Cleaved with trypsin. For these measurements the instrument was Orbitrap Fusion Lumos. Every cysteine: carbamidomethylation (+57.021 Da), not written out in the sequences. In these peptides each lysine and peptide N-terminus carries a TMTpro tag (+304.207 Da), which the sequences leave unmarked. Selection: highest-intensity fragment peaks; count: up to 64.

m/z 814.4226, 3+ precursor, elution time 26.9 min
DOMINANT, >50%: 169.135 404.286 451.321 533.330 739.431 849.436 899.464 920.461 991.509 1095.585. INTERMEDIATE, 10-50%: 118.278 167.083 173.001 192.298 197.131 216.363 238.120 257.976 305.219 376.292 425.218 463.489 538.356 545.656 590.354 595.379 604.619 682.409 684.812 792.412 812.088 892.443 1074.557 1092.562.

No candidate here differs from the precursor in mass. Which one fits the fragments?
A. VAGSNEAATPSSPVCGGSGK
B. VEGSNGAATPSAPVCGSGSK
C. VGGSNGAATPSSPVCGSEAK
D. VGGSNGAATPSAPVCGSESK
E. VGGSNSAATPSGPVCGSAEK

VEGSNGAATPSAPVCGSGSK, choice B. The b and y ion matches total 3 for A, 10 for B, 2 for C, 3 for D and 2 for E.

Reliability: fairly high
Annotated peaks:
169.14: int PV-CO
197.13: int PV
305.22: tag ion
376.29: a1
404.29: b1
451.32: y1
533.33: b2
538.36: y2
590.35: b3
595.38: y3
682.41: y4
739.43: y5
899.46: y6
1095.59: y8